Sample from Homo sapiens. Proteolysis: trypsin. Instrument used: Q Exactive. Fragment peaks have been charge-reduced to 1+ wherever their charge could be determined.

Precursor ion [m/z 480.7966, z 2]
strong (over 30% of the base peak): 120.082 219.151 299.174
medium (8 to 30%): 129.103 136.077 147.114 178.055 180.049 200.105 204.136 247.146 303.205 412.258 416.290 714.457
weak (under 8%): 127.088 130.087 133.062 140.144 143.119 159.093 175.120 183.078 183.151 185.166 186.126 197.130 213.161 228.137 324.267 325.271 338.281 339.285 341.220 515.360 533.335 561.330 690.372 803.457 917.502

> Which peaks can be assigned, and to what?
y1+ 147.114
y2+ 204.136
y3+ 303.205
y4+ 416.290
y5+ 515.360
y7+ 714.457
b2+ 247.146
y1-H2O+ 129.103
y1-NH3+ 130.087
y2-H2O+ 186.126
a2+ 219.151
int. VL-CO 185.166
int. AQ 200.105
int. VL 213.161
int. QV 228.137
int. VAQ 299.174
int. QVL 341.220
int. AQVL 412.258
imm. F 120.082

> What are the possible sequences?
FVAQVLVGK
Estimated confidence: 0.99